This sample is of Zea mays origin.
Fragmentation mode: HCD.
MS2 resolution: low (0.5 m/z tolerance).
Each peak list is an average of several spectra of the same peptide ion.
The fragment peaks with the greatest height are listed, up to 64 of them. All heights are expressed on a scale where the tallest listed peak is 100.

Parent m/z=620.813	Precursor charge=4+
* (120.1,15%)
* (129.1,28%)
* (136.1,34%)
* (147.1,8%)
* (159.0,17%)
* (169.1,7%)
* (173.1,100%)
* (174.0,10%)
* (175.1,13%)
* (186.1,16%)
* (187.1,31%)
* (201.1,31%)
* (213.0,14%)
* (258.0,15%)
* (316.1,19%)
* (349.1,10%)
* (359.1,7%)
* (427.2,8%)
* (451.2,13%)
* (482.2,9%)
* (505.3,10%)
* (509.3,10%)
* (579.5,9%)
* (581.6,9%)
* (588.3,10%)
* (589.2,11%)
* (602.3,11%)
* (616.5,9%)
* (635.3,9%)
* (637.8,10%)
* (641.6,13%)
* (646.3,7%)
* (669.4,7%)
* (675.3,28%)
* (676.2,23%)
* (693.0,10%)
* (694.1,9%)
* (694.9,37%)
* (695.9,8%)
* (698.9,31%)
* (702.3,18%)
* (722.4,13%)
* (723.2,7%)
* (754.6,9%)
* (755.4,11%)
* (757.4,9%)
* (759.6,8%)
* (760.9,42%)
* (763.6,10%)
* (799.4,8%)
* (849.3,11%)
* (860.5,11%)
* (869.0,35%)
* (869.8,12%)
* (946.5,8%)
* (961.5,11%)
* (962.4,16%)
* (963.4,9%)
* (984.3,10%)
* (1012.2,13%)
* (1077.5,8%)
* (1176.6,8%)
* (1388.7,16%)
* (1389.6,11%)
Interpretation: SLDAATGKPNHPDVDLFNHYLR [0.99]
Modifications: none
Elemental formula: C110H166N32O34
Calculated mass: 2479.2244 Da
Intensity explained: 60%
Residues whose order the peaks leave open: S1-L2, G7-K8, P9-N10, Y20-L21
Peak assignments:
175.1	y1+
451.2	y3+
588.3	y4+
702.3	y5+
849.3	y6+
962.4	y7+
1077.5	y8+
1176.6	y9+
646.3	y10++
1388.7	y11+
694.9	y11++
763.6	y12++
509.3	y12+++
869.0	y14++
961.5	y16++
641.6	y16+++
1012.2	y17++
675.3	y17+++
698.9	y18+++
722.4	y19+++
760.9	y20+++
201.1	b2+
316.1	b3+
173.1	a2+
359.1	a4+
120.1	Imm-F
136.1	Imm-Y
963.4	y7+ M+1
1389.6	y11+ M+1